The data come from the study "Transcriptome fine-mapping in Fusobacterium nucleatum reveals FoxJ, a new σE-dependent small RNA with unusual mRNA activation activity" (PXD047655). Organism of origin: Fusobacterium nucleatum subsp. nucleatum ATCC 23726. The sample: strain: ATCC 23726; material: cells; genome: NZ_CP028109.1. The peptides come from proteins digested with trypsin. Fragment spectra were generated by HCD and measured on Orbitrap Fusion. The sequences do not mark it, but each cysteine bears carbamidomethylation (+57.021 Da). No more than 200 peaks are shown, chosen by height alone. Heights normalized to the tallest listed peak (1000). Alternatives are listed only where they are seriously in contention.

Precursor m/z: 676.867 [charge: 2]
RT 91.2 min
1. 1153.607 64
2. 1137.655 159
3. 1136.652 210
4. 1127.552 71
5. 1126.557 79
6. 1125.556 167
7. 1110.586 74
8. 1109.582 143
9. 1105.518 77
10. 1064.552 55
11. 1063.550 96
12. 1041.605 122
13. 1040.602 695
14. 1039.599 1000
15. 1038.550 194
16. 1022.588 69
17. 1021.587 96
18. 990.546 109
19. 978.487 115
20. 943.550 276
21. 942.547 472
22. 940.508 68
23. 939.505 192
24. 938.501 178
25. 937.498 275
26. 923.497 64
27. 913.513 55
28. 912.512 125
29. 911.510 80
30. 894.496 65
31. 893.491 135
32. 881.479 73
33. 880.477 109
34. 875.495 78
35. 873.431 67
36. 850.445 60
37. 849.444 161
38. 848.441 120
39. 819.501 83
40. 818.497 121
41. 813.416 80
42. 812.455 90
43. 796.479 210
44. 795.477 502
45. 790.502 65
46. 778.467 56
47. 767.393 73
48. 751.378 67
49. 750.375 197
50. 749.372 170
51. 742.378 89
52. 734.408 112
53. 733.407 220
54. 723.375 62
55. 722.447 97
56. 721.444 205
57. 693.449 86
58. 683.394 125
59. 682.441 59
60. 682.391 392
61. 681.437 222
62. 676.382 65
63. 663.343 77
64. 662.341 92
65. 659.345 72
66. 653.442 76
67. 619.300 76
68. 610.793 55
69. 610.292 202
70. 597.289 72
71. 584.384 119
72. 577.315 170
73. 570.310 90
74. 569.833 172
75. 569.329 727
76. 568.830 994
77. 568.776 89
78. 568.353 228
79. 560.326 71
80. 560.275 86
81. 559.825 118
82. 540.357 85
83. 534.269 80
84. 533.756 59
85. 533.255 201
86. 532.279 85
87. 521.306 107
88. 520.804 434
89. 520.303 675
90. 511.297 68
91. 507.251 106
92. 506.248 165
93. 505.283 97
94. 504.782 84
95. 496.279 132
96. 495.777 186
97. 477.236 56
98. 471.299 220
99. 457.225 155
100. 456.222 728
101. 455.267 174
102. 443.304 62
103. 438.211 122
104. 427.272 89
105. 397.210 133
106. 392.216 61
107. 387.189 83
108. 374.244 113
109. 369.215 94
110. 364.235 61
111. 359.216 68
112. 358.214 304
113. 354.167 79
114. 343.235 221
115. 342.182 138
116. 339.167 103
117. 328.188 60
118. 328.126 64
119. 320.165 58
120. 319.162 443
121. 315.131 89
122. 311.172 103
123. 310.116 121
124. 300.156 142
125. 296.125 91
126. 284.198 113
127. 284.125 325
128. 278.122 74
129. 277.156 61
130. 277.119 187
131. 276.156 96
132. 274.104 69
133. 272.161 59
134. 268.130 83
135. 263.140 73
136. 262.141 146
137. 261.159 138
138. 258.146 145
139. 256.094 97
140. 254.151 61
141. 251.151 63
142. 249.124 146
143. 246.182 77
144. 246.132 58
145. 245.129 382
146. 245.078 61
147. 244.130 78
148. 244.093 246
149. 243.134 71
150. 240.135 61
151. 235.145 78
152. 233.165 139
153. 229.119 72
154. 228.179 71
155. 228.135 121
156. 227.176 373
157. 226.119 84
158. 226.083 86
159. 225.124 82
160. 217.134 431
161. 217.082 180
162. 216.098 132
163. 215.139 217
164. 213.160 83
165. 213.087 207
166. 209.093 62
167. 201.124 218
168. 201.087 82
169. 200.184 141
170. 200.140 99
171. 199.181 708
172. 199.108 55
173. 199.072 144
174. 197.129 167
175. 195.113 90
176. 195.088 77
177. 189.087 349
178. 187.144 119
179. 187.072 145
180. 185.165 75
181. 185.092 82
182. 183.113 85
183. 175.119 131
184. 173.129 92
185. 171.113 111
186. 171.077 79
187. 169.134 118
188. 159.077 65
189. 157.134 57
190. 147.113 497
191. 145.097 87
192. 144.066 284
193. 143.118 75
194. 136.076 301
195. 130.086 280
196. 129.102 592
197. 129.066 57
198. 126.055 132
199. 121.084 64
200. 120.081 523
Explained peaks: y1 +K 147.113; y2 +D 262.141; y3 +G 319.162; y4 +H 456.222; y6 +LL 682.391; y7 +L 795.477; y8 +F 942.547; y9 +P 1039.599; y9 2+ 520.303; y10 +P 1136.652; y10 2+ 568.830; b2 +DT 217.082; y1-H2O 129.102; y1-NH3 130.086; y2-H2O 244.130; y4-H2O 438.211; y9-H2O 1021.587; y9-H2O 2+ 511.297; y10-H2O 2+ 559.825; b2-H2O 199.072; b3-H2O 296.125; a2 189.087; HGD internal 310.116; PPF internal 342.182; PFL internal 358.214; LLH internal 364.235; PPFL internal 455.267; PFLL internal 471.299; PPFLL internal 568.353; PFLLL internal 584.384; PPFLLL internal 681.437; PFLLLH internal 721.444; immonium F 120.081; immonium F 13C 121.084; y3 13C 320.165; PFL internal 13C 359.216; y4 13C 457.225; y9 2+ 13C 520.804; y9 2+ 13C2 521.306; y10-H2O 2+ 13C 560.326; y10 2+ 13C 569.329; y10 2+ 13C2 569.833; PPFLLL internal 13C 682.441; y6 13C 683.394; PFLLLH internal 13C 722.447; y7 13C 796.479; y8 13C 943.550; y9-H2O 13C 1022.588; y9 13C 1040.602; y9 13C2 1041.605; y10 13C 1137.655
Candidates, best first:
- DTPPFLLLHGDK (prob. 99%)
PTMs: none
Chemical formula: C63H97N15O18
Matched intensity: 45%
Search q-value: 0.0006
Source protein: BD-FAE-like domain-containing protein (HMPREF0397_0856, D5RCC1)
Position in protein: 248-259
Looks chimeric with: ILFEVSGVTEEK [z=2] - b2 227.176; y2 276.156; b3 374.244; y4 506.248; y6 662.341; y7 749.372; y8 848.441